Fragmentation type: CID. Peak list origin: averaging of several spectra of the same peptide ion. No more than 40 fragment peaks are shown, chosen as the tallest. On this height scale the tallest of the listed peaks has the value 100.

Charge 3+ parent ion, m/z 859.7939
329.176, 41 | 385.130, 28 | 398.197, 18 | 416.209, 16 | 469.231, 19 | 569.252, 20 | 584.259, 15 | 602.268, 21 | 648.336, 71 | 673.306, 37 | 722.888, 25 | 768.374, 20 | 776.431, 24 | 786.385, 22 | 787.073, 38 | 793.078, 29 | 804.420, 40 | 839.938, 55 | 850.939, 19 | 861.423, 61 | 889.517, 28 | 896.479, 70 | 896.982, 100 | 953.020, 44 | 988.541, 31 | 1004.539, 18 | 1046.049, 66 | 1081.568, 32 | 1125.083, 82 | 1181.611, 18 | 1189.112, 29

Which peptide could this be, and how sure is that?
SIQSADAILAYQQALDLKPNYVR
Chance of being right: 99%

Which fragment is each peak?
329.18  b3
398.20  b4-H2O
416.21  b4
469.23  b5-H2O
584.26  b6-H2O
602.27  b6
648.34  y5
673.31  b7
722.89  y12(2+)
768.37  b8-H2O
776.43  y6
786.39  b8
793.08  y21(3+)
804.42  y13(2+)
839.94  y14(2+)
889.52  y7
896.48  y15(2+)
896.98  y15(2+) iso1
953.02  y16(2+)
988.54  y17(2+)
1004.54  y8
1046.05  y18(2+)
1081.57  y19(2+)
1125.08  y20(2+)
1189.11  y21(2+)